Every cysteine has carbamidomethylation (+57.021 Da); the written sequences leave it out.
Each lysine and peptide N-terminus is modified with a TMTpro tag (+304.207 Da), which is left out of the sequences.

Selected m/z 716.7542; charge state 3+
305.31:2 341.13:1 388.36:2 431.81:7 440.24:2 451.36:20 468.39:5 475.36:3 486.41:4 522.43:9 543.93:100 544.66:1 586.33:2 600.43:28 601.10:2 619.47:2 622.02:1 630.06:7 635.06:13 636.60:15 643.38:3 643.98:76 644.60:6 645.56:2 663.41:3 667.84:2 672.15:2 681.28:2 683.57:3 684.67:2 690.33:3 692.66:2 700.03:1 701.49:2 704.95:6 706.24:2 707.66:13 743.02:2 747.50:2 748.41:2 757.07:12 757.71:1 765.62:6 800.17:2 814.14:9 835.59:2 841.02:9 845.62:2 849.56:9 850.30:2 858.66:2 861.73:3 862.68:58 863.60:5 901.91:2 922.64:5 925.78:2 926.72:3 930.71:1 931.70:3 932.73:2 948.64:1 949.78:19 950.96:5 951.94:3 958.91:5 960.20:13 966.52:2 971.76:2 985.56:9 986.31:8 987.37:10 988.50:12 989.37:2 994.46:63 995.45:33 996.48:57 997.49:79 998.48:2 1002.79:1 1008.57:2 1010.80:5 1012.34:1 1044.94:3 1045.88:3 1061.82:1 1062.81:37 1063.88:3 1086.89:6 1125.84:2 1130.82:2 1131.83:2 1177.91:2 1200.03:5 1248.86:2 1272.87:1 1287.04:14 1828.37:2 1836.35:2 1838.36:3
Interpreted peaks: {"y1": 451.36, "y2": 522.43, "y3": 636.60, "y4": 765.62, "y5": 862.68, "y5^2": 431.81, "y6": 949.78, "y6^2": 475.36, "y7": 1062.81, "y8": 1177.91, "y9": 1248.86, "b1": 468.39, "b3^2": 486.41, "b4": 1086.89, "b4^2": 543.93, "b5": 1200.03, "b5^2": 600.43, "b6": 1287.04, "b6^2": 643.98, "b8^2": 757.07, "b9^2": 814.14, "b10^2": 849.56, "y3-NH3": 619.47, "y5-NH3": 845.62, "y6-H2O": 931.70, "b6-H2O^2": 635.06, "b7-H2O^2": 683.57, "y5 M+1": 863.60, "y6-H2O M+1": 932.73, "y6 M+1": 950.96, "y7 M+1": 1063.88}
Putative IDs:
- YKADLSPENAK [99%]
Mods: only the fixed ones
Elemental formula: C78[13C]21H161N17[15N]6O28
Intensity explained: 52%
Bonds covered: 10 of 10
Protein: E3 ubiquitin-protein ligase RNF213 (RNF213, Q63HN8)
Taxon: Homo sapiens
Measured neutral mass: 2147.241 Da
Residues the ladder does not order: none

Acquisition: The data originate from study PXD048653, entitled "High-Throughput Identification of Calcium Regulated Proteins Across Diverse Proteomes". Sample source (organism): Homo sapiens. The sample: strain: HEK293T; material: cell lysate, soluble fraction after heating; treatment: thermal gradient 42-62 °C (PISA). Proteins were cut into peptides with trypsin. Acquisition: CID on Orbitrap Eclipse. Fragment m/z values are accurate only to about 0.5.